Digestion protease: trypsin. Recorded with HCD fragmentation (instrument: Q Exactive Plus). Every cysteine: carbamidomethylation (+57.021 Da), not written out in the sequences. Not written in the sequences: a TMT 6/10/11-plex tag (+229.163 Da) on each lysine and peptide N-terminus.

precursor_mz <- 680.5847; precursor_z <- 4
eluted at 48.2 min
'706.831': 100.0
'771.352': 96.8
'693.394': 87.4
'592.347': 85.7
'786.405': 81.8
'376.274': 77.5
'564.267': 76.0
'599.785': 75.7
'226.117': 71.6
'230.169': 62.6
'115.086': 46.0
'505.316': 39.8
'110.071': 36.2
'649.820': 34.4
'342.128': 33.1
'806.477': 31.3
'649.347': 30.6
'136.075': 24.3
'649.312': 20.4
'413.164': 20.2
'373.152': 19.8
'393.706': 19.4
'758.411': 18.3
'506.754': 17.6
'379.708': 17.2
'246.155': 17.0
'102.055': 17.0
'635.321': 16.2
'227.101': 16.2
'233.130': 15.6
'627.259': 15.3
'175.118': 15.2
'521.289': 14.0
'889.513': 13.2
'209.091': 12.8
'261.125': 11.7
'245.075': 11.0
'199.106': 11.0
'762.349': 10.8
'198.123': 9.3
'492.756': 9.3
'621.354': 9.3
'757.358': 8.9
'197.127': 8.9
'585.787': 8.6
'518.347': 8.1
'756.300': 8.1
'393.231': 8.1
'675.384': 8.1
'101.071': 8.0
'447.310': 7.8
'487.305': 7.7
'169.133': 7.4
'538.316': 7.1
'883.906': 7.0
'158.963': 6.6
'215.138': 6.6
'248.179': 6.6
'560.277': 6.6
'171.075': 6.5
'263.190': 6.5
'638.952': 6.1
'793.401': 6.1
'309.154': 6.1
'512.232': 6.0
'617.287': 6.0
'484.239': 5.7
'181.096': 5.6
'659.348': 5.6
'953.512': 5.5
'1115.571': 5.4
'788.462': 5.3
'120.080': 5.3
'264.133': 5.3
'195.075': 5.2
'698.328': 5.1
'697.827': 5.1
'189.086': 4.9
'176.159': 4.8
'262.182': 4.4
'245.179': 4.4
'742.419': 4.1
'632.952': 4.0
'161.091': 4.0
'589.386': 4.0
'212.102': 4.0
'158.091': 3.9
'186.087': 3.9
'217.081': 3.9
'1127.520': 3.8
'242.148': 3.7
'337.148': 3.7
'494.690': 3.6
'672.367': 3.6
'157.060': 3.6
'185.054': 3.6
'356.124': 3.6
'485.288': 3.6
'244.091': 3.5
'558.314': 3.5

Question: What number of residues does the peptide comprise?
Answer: Residue count: 19.

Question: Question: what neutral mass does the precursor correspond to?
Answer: Evaluating 4 × (m/z − 1.00728) gives 2718.310 Da.

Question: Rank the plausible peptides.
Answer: YQQHPEDAVDEPQM(ox)LTSEK
Assignment confidence: near certain

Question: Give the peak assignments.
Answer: {"376.274": "y1", "505.316": "y2", "592.347": "y3", "693.394": "y4", "806.477": "y5", "953.512": "y6", "393.231": "b1", "521.289": "b2", "649.347": "b3", "786.405": "b4", "393.706": "b4^2+", "506.754": "b6^2+", "1127.520": "b7", "564.267": "b7^2+", "599.785": "b8^2+", "706.831": "b10^2+", "771.352": "b11^2+", "883.906": "b13^2+", "487.305": "y2-H2O", "675.384": "y4-H2O", "788.462": "y5-H2O", "889.513": "y6-CH4SO", "697.827": "b10-H2O^2+", "762.349": "b11-H2O^2+", "621.354": "a3", "758.411": "a4", "161.091": "int. TS-CO", "171.075": "int. TS-H2O", "189.086": "int. TS", "197.127": "int. LT-H2O", "198.123": "int. PQ-CO", "199.106": "int. PE-CO", "209.091": "int. PE-H2O", "215.138": "int. LT", "217.081": "int. SE", "226.117": "int. PQ", "227.101": "int. PE", "233.130": "int. M(ox)L-CO", "245.075": "int. ED", "261.125": "int. M(ox)L", "342.128": "int. PED", "373.152": "int. PQM(ox)", "413.164": "int. PEDA", "512.232": "int. PEDAV", "627.259": "int. PEDAVD", "101.071": "imm. Q", "102.055": "imm. E", "110.071": "imm. H", "136.075": "imm. Y", "230.169": "tag ion", "698.328": "b10-H2O^2+ isotope"}